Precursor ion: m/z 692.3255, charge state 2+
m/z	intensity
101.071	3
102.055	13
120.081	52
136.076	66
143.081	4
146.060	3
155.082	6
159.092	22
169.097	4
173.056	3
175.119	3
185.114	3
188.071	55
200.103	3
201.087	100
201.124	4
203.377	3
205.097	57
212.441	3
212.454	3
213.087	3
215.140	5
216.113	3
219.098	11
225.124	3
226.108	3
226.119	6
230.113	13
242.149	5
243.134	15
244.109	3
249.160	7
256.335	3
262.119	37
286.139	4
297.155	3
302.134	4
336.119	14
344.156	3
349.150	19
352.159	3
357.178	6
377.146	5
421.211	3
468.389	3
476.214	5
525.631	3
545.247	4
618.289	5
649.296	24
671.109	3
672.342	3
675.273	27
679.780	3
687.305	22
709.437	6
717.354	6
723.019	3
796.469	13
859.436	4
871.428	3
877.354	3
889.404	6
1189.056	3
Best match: LQDFNVGDYIEA
Match confidence: secure
Modified residues: none
Chemical formula: C62H90N14O22
Precursor error: +0.7 ppm
Share of listed intensity explained: 41%
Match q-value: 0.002
Species: Homo sapiens
Neutral mass: 1382.636 Da
Peptide ends: one end was not made by the enzyme
Peak annotations:
- 219.098: y2
- 242.149: b2
- 357.178: b3
- 618.289: b5
- 717.354: b6
- 889.404: b8
- 201.087: y2-18
- 225.124: b2-17
- 336.119: internal-GDY
- 377.146: internal-DFN
- 476.214: internal-DFNV
- 101.071: imm(Q)
- 102.055: imm(E)
- 120.081: imm(F)
- 136.076: imm(Y)

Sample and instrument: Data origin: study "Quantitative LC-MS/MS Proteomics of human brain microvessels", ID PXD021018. Origin (species): Homo sapiens. Label-free quantitative proteomics of microvessels isolated from human brain samples to measure drug-metabolizing enzymes, transporters and other proteins for use in physiologically based pharmacokinetic models. The samples are individual donor brains. Recorded for this sample: material: brain microvessels; extract: tryptic peptides (FASP). Digestion enzyme: trypsin. Mass spectrometer Q Exactive HF, fragmentation HCD.